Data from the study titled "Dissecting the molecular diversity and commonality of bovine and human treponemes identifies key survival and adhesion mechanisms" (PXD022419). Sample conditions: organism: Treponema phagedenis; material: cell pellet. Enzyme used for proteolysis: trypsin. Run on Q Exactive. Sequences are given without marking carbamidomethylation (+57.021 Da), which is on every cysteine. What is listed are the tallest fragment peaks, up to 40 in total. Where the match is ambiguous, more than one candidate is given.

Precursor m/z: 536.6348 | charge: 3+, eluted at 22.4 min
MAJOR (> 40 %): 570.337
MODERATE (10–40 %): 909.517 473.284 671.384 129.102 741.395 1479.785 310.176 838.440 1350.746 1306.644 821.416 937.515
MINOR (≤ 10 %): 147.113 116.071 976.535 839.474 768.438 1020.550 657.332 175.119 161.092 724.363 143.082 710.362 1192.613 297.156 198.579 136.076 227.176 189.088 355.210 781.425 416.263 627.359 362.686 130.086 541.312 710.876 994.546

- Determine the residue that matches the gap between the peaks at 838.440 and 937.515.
  Spacing 99.075 -> valine (V), residue mass 99.068.

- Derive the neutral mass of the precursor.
  1606.883 Da, obtained as 3 × (m/z − 1.00728).

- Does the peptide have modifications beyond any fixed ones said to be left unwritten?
  No, there is none to report.

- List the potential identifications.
  KETRPEPVTPGAAVR (high, 99%)

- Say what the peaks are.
  175.119 is y1, 416.263 is y4, 473.284 is y5, 570.337 is y6, 671.384 is y7, 1350.746 is y13, 1479.785 is y14, 741.395 is b6, 838.440 is b7, 937.515 is b8, 1192.613 is b11, 724.363 is b6-17, 362.686 is b6-17^2+, 821.416 is b7-17, 1020.550 is b9-18, 909.517 is a8, 143.082 is int AA, 297.156 is int PGAA
Looks chimeric with: STLNSEHAVQSVAHK (3+, m/z 536.61): 147.113 is y1, 189.088 is b2, 355.210 is y3, 541.312 is y5, 768.438 is y7, 839.474 is y8, 976.535 is y9, 1306.644 is y12